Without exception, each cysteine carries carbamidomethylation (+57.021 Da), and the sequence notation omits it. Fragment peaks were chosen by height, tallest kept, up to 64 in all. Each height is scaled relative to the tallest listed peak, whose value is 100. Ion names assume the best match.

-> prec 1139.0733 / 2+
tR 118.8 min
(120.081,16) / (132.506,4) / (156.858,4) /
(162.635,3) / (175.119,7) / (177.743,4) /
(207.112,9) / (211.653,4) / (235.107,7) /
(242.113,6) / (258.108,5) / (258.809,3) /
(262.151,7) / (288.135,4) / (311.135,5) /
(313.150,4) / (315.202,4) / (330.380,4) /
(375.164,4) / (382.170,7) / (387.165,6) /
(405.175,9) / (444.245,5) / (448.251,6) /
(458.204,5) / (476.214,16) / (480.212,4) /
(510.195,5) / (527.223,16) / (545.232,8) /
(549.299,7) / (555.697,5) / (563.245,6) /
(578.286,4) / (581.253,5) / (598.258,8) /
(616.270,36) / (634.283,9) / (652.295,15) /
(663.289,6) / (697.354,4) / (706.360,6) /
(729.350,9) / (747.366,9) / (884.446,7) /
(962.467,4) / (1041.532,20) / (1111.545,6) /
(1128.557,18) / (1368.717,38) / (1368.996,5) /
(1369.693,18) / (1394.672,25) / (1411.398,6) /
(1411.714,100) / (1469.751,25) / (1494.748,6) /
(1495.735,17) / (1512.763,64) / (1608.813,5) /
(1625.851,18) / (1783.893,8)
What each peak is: 175.12 = y1 +R, 262.15 = y2 +S, 448.25 = y4 +SV, 549.30 = y5 +T, 884.45 = y8 +TSF, 1041.53 = y9 +R(+0.98), 1128.56 = y10 +S, 1411.71 = y13 +PSV, 706.36 = y13^2+, 1512.76 = y14 +T, 1625.85 = y15 +I, 235.11 = b2 +SF, 581.25 = b6, 652.30 = b7 +A, 697.35 = b14^2+, 1494.75 = b15 +T, 1111.55 = y10-NH3, 1495.74 = y14-NH3, 1608.81 = y15-NH3, 405.18 = b4-H2O, 476.21 = b5-H2O, 563.25 = b6-H2O, 634.28 = b7-H2O, 747.37 = b8-H2O, 207.11 = a2, 120.08 = imm F
Proposed sequence: SFSTASAITPSVSR(+0.98)TSFTSVSR
Certainty: 90%
Chemical formula: C97H157N27O36
Bonds covered: 13 of 21
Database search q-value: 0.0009
Protein match: Keratin, type II cytoskeletal 5 (KRT5, P13647)
Position in protein: 16-37
Neutral mass: 2276.132 Da
Residues whose order the peaks leave open: S1-F2, S3-S6, P10-V12, S16-F17, S19-V20

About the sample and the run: Sample origin: Homo sapiens. Protein digestion was performed with trypsin. Instrument: Q Exactive Plus; fragmentation: HCD.